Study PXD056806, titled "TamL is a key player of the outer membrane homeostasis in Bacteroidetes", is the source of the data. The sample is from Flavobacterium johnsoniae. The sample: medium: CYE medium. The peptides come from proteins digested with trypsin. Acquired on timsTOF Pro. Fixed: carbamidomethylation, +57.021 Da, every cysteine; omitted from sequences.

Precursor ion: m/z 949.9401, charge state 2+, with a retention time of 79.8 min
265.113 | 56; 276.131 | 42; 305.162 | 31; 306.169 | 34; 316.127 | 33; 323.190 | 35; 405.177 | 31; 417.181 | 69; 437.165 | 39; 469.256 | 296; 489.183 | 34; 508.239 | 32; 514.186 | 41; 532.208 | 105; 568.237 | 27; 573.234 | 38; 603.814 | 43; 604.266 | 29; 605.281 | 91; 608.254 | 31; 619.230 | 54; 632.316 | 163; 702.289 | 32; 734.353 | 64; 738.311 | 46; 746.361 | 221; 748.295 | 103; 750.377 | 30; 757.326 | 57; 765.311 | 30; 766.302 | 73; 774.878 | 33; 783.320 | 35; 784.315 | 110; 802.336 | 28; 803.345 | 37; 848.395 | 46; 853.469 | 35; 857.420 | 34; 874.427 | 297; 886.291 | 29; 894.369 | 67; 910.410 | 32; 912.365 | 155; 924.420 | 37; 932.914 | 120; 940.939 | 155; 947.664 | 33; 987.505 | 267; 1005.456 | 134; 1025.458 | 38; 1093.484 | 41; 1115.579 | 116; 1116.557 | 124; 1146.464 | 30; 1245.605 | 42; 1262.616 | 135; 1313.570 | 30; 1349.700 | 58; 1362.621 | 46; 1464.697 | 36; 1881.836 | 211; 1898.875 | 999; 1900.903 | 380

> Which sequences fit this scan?
EGFTDSFQLQNYFFR
P(correct): 99%
Runners-up: none in contention

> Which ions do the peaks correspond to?
1898.875 → precursor
874.427 → y6
469.256 → y3
987.505 → y7
746.361 → y5
632.316 → y4
912.365 → b8
940.939 → precursor-H2O++
1262.616 → y9
1115.579 → y8
784.315 → b7
532.208 → b5-H2O
766.302 → b7-H2O
417.181 → b4-H2O
894.369 → b8-H2O
619.230 → b6-H2O
848.395 → y13-NH3++
1245.605 → y9-NH3
1025.458 → b9
1464.697 → y11
316.127 → b3-H2O
305.162 → y2-NH3

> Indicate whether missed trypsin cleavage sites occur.
Missed sites: 0.

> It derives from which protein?
beta-N-acetylhexosaminidase (BKM63_23295, A0A1J7CJG8), residues 343 to 357 (shared; other genes: 1).

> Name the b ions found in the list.
b7, b8 and b9.